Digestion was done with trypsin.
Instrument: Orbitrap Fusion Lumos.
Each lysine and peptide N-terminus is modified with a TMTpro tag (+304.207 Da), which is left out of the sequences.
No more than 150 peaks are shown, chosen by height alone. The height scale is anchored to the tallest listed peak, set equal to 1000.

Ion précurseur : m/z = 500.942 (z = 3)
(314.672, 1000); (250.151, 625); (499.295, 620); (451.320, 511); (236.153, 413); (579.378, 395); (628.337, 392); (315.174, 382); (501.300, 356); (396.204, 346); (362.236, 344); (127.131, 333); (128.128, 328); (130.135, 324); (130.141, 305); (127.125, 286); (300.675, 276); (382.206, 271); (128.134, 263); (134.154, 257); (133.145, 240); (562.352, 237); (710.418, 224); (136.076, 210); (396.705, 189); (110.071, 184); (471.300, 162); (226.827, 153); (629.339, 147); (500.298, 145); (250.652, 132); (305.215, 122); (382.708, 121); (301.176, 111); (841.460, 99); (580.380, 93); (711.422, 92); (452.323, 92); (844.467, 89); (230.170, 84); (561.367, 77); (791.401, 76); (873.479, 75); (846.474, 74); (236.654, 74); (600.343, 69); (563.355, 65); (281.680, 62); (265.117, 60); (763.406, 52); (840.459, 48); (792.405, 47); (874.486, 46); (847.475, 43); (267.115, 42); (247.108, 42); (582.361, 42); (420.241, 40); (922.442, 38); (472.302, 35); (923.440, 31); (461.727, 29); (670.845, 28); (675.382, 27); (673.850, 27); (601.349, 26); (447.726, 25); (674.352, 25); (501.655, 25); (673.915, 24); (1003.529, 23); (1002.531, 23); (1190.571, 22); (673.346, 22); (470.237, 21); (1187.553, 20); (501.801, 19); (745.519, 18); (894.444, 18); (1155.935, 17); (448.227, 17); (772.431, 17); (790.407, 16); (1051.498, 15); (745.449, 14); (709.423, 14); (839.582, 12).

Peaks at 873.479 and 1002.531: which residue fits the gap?
The peaks are 129.052 apart, matching glutamate (E) with residue mass 129.043.

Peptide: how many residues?
It contains 7 residues.

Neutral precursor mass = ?
1499.804 Da [(m/z − 1.00728) × 3].

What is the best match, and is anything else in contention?
1. GHEYMQK (prob. 0.99)

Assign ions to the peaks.
314.67 -> b3++, 250.15 -> b2++, 499.30 -> b2, 451.32 -> y1, 579.38 -> y2, 628.34 -> b3, 315.17 -> b3++ isotope, 396.20 -> b4++, 362.24 -> b1, 127.13 -> reporter ion, 128.13 -> reporter ion, 130.14 -> reporter ion, 130.14 -> reporter ion, 127.13 -> reporter ion, 128.13 -> reporter ion, 134.15 -> reporter ion, 133.15 -> reporter ion, 562.35 -> y2-NH3, 710.42 -> y3, 136.08 -> Y immonium, 396.71 -> b4++ isotope, 110.07 -> H immonium, 471.30 -> a2, 629.34 -> b3 isotope, 500.30 -> b2 isotope, 250.65 -> b2++ isotope, 305.22 -> whole tag, 580.38 -> y2 isotope, 711.42 -> y3 isotope, 452.32 -> y1 isotope, 561.37 -> y2-H2O, 791.40 -> b4, 873.48 -> y4, 600.34 -> a3, 563.36 -> y2-NH3 isotope, 281.68 -> y2-NH3++, 763.41 -> a4, 792.41 -> b4 isotope, 874.49 -> y4 isotope, 922.44 -> b5, 472.30 -> a2 isotope, 923.44 -> b5 isotope, 461.73 -> b5++, 601.35 -> a3 isotope, 1003.53 -> y5 isotope, 1002.53 -> y5, 894.44 -> a5

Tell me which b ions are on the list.
b1, b2, b3, b4 and b5.